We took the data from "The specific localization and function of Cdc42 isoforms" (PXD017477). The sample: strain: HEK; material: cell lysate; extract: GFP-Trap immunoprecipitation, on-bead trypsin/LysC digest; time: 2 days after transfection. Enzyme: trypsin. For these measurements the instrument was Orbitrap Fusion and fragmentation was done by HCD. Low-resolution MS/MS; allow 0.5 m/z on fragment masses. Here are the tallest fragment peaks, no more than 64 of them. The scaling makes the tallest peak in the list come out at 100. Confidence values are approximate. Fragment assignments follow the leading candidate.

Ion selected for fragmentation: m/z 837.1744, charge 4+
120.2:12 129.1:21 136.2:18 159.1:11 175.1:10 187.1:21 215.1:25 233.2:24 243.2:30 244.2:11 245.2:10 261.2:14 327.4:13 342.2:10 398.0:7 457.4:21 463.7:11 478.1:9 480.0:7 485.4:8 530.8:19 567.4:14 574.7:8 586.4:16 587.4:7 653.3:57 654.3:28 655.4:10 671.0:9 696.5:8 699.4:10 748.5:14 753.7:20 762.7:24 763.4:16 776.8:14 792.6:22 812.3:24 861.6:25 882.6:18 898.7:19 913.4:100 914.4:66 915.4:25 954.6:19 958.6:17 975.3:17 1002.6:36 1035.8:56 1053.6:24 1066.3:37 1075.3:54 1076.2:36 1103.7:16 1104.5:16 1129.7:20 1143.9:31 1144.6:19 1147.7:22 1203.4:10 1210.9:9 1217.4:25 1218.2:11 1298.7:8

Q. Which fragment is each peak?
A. 120.2 Imm-F, 136.2 Imm-Y, 159.1 Imm-W, 175.1 y1+, 215.1 a2+, 243.2 b2+, 327.4 y5++, 342.2 b3+, 457.4 y7++, 478.1 b8++, 530.8 y8++, 653.3 y5+, 654.3 y5+ iso1, 699.4 y11++, 898.7 b23+++, 913.4 y7+, 914.4 y7+ iso1, 954.6 b8+, 975.3 b17++, 1002.6 y25+++, 1053.6 b9+, 1066.3 b19-H2O++ or y17-H2O++, 1075.3 b19++ or y17++, 1103.7 y18++, 1143.9 b20++, 1217.4 b21++, 1298.7 y10+

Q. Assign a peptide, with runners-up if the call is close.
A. LEVIERDVVSGSEVLHWVTHFPYPMYSR, probability 0.99

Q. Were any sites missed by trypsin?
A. missed=1; after R6.

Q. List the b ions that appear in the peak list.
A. b2, b3, b8, b9, b17, b20, b21 and b23.

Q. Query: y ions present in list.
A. y1, y5, y7, y8, y10, y11, y18 and y25.

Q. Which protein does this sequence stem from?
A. StAR-related lipid transfer protein 7, mitochondrial (STARD7, Q9NQZ5), residues 199 to 226.